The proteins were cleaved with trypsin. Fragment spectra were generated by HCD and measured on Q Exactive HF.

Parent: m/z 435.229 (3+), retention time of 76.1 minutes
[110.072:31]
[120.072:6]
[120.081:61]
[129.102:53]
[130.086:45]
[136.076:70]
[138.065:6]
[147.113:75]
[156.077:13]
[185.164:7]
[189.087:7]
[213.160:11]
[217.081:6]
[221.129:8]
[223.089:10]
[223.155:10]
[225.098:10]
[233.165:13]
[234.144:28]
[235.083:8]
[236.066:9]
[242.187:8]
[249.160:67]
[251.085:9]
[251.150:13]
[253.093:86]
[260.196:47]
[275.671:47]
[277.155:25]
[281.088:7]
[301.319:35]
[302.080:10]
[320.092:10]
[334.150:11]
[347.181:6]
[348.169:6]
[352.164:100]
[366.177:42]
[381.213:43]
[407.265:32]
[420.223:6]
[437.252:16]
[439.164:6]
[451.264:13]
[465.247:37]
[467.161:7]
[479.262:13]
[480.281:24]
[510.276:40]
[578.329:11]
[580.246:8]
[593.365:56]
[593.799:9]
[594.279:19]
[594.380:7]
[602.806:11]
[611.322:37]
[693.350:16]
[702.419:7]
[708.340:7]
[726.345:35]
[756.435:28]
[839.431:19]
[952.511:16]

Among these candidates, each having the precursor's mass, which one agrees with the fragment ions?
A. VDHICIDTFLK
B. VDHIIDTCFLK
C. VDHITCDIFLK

B
b and y ion matches: 9 for A, 15 for B and 9 for C.

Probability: 0.99
Matched peaks: 352.164 b3, 253.093 int. DH, 147.113 y1, 120.081 imm(F), 129.102 y1-H2O, 260.196 y2, 130.086 y1-NH3, 366.177 int. DHI, 510.276 y4, 465.247 b4, 611.322 y5, 726.345 y6, 407.265 y3, 110.072 imm(H), 839.431 y7, 952.511 y8, 437.252 a4, 693.350 b6, 479.262 int. DHII, 251.150 int. HI, 334.150 b3-H2O, 602.806 y10 2+, 578.329 b5, 223.155 int. HI-CO, 225.098 int. DH-CO, 302.080 int. DTC-H2O, 223.089 int. CF-CO, 320.092 int. DTC, 251.085 int. CF, 593.799 y10-H2O 2+, 242.187 y2-H2O, 467.161 int. DTCF, 708.340 y6-H2O, 189.087 int. DT-CO, 347.181 b6 2+, 420.223 y7 2+, 217.081 int. DT